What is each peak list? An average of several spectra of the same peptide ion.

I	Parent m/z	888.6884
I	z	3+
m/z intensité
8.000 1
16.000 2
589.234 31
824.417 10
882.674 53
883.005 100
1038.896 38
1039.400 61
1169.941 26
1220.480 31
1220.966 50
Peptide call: SHTFDPGYYSSSGSQHDDGYDADR
Posterior probability: 0.60
Identified fragments: {"1038.896": "y19++", "1169.941": "y21++", "1220.480": "y22++", "882.674": "precursor-H2O+++", "883.005": "precursor-NH3+++", "1039.400": "y19++ isotope", "1220.966": "y22++ isotope"}

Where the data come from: This sample is of Zea mays origin. The method of fragmentation was CID.